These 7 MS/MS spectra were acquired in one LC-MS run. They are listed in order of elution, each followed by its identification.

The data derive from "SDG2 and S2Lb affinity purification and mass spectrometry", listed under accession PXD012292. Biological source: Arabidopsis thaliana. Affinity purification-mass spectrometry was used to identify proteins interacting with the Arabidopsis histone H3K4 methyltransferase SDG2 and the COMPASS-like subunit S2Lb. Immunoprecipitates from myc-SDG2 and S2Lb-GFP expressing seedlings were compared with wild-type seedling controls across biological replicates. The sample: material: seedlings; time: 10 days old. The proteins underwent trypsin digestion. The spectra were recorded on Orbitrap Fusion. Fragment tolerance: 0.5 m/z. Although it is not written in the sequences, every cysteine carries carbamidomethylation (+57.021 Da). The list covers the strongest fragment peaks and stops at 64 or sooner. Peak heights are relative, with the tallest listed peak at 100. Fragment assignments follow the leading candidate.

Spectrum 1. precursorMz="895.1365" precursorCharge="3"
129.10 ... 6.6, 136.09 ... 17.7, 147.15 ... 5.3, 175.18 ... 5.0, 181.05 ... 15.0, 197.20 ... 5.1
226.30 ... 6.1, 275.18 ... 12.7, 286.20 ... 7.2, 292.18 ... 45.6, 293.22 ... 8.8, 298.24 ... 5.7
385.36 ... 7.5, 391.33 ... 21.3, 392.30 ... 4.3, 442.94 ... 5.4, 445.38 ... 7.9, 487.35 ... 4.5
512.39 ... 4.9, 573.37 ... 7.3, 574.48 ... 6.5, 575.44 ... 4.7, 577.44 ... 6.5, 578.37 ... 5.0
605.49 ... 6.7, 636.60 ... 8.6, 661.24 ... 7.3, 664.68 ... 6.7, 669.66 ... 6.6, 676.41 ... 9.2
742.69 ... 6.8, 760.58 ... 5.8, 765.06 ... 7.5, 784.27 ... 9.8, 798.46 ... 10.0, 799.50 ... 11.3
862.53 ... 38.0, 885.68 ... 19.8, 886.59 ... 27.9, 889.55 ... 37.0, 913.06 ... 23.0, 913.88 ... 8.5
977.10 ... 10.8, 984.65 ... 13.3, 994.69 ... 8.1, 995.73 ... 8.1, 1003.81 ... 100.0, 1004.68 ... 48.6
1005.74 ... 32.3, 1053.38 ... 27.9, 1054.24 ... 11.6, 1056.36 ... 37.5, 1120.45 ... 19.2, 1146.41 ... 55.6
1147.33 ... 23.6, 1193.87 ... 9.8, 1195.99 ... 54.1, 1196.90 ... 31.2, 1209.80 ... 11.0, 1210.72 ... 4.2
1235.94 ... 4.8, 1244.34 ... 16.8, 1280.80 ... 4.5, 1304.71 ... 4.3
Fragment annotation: y1-H2O at 129.10; y1 at 147.15; b2 at 197.20; y2-H2O at 226.30; b3 at 298.24; b4 at 445.38; y12(2+) at 605.49; y13(2+) at 669.66; y26(3+) at 862.53; parent-H2O(3+) at 889.55; y18(2+) at 913.06; y20(2+) at 977.10; y10 at 984.65; y22(2+) at 1056.36; y23(2+) at 1120.45; y24(2+) at 1193.87; y12 at 1209.80; y12 isotope at 1210.72; y25(2+) at 1244.34
Sequence: VPTFQTGGAPSSSEQPKPVVVTTSGPK (very likely)
Error: +0.5 ppm
Explained intensity: 27%
Protein match: Zinc finger CCCH domain-containing protein 41 (At3g27700, Q9LVX1)

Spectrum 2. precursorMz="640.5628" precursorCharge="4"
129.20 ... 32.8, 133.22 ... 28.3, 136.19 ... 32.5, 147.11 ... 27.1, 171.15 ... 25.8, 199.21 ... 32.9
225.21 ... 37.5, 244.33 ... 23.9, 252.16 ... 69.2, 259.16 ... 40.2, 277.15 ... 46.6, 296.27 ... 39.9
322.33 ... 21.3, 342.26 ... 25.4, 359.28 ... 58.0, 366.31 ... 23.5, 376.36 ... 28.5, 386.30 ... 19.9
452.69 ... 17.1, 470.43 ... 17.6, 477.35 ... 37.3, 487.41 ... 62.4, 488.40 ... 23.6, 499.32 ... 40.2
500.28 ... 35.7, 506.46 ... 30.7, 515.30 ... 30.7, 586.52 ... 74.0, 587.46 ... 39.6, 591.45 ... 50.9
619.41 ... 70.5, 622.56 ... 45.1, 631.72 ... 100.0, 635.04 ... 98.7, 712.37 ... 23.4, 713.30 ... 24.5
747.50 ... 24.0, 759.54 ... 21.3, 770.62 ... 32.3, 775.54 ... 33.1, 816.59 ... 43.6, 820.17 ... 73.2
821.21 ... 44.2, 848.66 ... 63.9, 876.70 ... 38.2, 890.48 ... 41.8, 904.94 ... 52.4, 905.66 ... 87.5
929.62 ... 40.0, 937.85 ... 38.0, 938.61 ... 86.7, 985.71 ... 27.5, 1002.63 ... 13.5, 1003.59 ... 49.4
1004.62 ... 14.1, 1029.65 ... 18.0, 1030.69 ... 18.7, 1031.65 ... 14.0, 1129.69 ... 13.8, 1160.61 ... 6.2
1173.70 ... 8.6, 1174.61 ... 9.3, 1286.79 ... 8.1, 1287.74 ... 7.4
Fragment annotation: y1-H2O at 129.20; y1 at 147.11; y4(2+) at 244.33; b2 at 252.16; b5(2+) at 296.27; y3-NH3 at 342.26; y3 at 359.28; b6(2+) at 376.36; y4-NH3 at 470.43; b4 at 477.35; y4 at 487.41; y4 isotope at 488.40; y5 at 586.52; b5 at 591.45; y12(2+) at 712.37; y14(2+) at 820.17; y15(2+) at 876.70; y16(2+) at 904.94; y8 at 929.62; b16(2+) at 937.85; y10 at 1173.70; y11 at 1286.79; y11 isotope at 1287.74
Sequence: HNPQNCGLSQHLEDEDVVQIVK (near certain)
Error: +1.5 ppm
Explained intensity: 36%
Protein match: Developmentally-regulated G-protein 1 (DRG1, Q9LQK0)

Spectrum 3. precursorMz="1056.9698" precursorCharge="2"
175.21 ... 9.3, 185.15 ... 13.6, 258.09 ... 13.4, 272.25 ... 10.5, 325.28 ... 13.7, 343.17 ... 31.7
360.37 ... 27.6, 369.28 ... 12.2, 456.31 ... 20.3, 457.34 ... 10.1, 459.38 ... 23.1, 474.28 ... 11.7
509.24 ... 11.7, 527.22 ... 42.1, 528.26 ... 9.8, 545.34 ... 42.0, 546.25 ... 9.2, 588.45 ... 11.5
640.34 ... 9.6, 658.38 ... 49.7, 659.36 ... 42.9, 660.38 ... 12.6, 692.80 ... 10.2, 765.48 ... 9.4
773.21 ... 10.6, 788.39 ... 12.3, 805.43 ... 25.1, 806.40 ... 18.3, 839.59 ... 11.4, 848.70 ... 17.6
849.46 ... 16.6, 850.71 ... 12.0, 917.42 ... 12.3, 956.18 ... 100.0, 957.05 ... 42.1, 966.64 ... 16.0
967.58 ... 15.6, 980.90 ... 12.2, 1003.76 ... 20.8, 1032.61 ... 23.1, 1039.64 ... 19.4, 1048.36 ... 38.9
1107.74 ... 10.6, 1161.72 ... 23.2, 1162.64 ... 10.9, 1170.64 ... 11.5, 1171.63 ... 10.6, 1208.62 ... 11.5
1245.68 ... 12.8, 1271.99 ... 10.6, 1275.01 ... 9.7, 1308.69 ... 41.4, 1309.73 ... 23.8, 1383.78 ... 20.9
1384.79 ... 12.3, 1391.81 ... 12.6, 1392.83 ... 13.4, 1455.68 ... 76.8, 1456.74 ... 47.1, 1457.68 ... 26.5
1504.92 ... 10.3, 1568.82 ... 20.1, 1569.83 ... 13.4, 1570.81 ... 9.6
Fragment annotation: a2 at 175.21; b2-H2O at 185.15; a3 at 272.25; y3 at 360.37; b4-H2O at 369.28; b5-H2O at 456.31; y4 at 459.38; b5 at 474.28; b6-H2O at 527.22; b6-H2O isotope at 528.26; b6 at 545.34; b6 isotope at 546.25; y5 at 588.45; b7-H2O at 640.34; b7 at 658.38; y7 at 788.39; b8 at 805.43; y8 at 917.42; y17(2+) at 956.18; y9 at 1032.61; parent-H2O(2+) at 1048.36; y10 at 1161.72; y10 isotope at 1162.64; y11 at 1308.69; y11 isotope at 1309.73; y12 at 1455.68; y12 isotope at 1456.74; y13 at 1568.82; y13 isotope at 1569.83
Sequence: SDPSSAIFM[Oxidation]EDEEAEVNVK (near certain)
Error: +2.2 ppm
Explained intensity: 58%

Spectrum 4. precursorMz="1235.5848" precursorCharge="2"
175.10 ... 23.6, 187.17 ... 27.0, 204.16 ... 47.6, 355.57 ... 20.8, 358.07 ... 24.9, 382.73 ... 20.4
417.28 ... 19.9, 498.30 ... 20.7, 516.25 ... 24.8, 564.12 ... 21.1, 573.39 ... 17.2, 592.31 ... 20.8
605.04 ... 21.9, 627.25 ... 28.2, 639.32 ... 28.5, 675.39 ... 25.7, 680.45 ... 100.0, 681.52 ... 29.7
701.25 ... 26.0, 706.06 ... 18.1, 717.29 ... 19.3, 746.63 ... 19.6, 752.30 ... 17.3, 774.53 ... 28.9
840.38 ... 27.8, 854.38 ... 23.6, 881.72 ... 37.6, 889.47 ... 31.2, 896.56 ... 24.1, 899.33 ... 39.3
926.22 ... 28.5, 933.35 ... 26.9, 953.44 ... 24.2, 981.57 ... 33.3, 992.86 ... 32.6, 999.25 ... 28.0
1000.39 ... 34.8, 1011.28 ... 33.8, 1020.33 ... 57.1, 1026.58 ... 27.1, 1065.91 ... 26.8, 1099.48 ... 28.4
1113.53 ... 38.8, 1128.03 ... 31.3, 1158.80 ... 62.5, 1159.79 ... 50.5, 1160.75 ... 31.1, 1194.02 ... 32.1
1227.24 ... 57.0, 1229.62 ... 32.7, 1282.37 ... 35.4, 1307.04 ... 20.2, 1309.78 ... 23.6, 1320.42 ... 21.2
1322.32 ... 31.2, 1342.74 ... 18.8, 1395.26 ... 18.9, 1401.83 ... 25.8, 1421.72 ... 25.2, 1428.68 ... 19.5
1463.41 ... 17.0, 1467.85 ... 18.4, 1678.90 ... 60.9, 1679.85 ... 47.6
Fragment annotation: y1 at 175.10; a4 at 417.28; y10-H2O(2+) or a5 at 564.12; b5 at 592.31; b6-H2O at 675.39; y6 at 680.45; y6 isotope at 681.52; b7-H2O at 774.53; b8 at 889.47; y9 at 981.57; y19(2+) at 1128.03; y12 at 1467.85; y14 at 1678.90; y14 isotope at 1679.85
Sequence: SEVEFTVPNCYYATEPPPLTR (very likely)
Error: +1.1 ppm
Explained intensity: 25%

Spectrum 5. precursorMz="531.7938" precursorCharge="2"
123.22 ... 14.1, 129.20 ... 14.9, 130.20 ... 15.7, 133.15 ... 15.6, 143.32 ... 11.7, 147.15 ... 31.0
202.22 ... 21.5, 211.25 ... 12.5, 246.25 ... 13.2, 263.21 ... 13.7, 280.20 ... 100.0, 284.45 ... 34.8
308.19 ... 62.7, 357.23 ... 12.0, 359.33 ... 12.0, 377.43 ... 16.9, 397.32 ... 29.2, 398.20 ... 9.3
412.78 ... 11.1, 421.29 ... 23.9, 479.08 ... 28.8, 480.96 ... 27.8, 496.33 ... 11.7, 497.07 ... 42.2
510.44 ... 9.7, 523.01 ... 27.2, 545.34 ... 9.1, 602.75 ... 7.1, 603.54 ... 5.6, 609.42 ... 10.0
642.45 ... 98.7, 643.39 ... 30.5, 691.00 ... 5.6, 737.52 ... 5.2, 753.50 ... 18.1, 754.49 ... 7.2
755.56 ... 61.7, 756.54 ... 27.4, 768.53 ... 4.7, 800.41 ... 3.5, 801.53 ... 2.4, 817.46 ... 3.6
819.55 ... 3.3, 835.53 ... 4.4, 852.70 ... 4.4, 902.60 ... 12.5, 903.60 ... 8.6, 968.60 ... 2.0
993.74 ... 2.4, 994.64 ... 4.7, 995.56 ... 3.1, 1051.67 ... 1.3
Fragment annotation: y1-H2O at 129.20; y1-NH3 at 130.20; a1 at 133.15; y1 at 147.15; y2 at 246.25; a2 at 280.20; b2 at 308.19; y3 at 359.33; b3 at 421.29; parent-H2O(2+) at 523.01; y4 at 545.34; y5 at 642.45; y5 isotope at 643.39; y6-H2O at 737.52; y6 at 755.56; y6 isotope at 756.54; b6-NH3 at 800.41; b6 at 817.46; y7 at 902.60; y7 isotope at 903.60
Sequence: CFLPWLVK (near certain)
Error: -0.2 ppm
Explained intensity: 59%
Protein match: Regulator of nonsense transcripts 1 homolog (UPF1, Q9FJR0)

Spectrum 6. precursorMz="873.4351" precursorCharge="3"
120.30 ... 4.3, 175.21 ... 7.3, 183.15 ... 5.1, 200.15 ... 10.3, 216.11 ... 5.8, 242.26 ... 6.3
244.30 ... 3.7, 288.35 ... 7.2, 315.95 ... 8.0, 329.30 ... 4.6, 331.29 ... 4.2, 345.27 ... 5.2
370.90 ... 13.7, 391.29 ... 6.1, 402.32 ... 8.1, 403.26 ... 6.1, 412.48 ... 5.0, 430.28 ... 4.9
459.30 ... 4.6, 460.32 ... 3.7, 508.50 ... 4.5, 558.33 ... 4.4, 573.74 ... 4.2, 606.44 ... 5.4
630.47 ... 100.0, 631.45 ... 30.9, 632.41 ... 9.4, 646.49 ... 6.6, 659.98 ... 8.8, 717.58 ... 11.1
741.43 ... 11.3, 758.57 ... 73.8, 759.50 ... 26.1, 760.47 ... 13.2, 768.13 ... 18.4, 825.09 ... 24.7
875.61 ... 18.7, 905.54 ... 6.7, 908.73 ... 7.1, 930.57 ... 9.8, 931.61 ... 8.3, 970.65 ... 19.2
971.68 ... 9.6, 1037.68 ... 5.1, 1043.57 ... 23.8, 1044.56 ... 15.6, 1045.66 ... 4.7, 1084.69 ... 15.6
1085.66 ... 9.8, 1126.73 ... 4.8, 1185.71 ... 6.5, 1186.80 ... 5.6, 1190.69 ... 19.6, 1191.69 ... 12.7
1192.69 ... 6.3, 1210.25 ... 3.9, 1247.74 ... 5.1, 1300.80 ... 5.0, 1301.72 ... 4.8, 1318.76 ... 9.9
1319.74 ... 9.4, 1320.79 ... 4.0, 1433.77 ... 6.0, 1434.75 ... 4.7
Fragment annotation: F immonium at 120.30; y1 at 175.21; b2-NH3 at 183.15; b2 at 200.15; y2 at 288.35; y5(2+) at 315.95; b3 at 329.30; y3 at 402.32; b4-NH3 at 459.30; b5-NH3 at 606.44; y5 at 630.47; y5 isotope at 631.45; b12(2+) at 659.98; b13(2+) at 717.58; y6-NH3 at 741.43; y6 at 758.57; y6 isotope at 759.50; b14(2+) at 768.13; b15(2+) at 825.09; b8 at 930.57; y8 at 970.65; y8 isotope at 971.68; b9 at 1043.57; b9 isotope at 1044.56; y9 at 1084.69; y9 isotope at 1085.66; y10 at 1185.71; y10 isotope at 1186.80; b10 at 1190.69; b10 isotope at 1191.69; y21(2+) at 1210.25; b11 at 1247.74; y11 at 1300.80; b12 at 1318.76; b12 isotope at 1319.74; b13 at 1433.77; b13 isotope at 1434.75
Sequence: AQEM[Oxidation]FGHLLFGADTNVIQPMNIR (near certain)
Error: +2.0 ppm
Explained intensity: 76%

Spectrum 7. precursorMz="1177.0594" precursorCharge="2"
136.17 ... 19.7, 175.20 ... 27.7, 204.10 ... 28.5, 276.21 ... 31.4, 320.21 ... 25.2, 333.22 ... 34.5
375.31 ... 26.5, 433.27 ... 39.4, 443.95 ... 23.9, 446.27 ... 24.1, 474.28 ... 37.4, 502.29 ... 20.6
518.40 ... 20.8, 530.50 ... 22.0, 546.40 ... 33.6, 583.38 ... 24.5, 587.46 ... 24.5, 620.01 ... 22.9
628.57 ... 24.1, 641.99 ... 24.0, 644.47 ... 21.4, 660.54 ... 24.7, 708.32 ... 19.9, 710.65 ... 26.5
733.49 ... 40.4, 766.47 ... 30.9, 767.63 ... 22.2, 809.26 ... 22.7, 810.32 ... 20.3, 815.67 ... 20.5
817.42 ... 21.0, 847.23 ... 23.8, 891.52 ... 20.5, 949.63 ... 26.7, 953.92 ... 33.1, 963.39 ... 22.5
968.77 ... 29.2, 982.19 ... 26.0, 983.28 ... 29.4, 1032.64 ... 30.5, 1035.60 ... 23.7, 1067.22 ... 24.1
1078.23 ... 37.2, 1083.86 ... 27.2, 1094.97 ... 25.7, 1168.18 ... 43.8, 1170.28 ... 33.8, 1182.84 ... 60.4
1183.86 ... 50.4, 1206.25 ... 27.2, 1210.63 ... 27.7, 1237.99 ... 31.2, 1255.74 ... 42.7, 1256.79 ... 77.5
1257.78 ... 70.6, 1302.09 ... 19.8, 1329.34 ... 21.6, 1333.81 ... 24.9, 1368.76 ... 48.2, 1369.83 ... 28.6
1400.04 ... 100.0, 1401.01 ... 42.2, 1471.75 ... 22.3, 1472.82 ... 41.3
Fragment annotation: Y immonium at 136.17; b3 at 320.21; y2 at 333.22; b4 at 433.27; a5 at 518.40; b5 at 546.40; y6 at 766.47; y13(2+) at 817.42; parent-H2O(2+) at 1168.18; y10 at 1333.81
Sequence: TAM[Oxidation]LISSEGNYYLQASQFWK (very likely)
Error: -2.3 ppm
Explained intensity: 15%